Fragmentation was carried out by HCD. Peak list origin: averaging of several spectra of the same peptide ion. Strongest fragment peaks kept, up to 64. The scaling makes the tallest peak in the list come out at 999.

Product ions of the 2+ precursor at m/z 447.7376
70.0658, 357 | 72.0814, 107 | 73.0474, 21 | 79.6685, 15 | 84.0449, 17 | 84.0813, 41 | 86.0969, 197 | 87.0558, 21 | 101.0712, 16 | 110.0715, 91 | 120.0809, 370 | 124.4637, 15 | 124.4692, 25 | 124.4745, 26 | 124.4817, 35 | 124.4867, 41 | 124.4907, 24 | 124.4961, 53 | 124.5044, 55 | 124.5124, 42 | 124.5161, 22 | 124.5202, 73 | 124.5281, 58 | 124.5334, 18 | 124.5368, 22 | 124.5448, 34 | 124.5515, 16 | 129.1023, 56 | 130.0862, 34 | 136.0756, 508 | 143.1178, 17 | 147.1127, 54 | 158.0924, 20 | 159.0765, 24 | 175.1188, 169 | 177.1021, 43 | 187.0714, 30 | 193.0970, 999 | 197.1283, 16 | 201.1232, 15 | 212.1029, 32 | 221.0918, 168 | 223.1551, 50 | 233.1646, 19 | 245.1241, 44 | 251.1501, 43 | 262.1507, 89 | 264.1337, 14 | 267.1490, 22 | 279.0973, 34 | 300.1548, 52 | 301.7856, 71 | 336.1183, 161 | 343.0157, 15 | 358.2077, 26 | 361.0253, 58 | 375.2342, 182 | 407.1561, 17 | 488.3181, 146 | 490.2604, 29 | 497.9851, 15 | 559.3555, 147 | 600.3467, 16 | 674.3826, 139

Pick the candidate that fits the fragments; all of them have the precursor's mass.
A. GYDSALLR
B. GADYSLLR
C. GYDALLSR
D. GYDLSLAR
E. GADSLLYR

Best fit: C
b and y ions matched to peaks: 5 for A, 3 for B, 9 for C, 5 for D and 1 for E.

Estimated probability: 99%
Fragment matches: 86.0969 = Imm-L/I, 136.0756 = Imm-Y, 158.0924 = y1-NH3, 159.0765 = internal-DA-CO, 175.1188 = y1, 187.0714 = internal-DA, 193.0970 = a2, 201.1232 = internal-LS, 221.0918 = b2, 245.1241 = y2-NH3, 262.1507 = y2, 279.0973 = internal-YD, 300.1548 = internal-DAL, 336.1183 = b3, 358.2077 = y3-NH3, 375.2342 = y3, 407.1561 = b4, 488.3181 = y4, 559.3555 = y5, 674.3826 = y6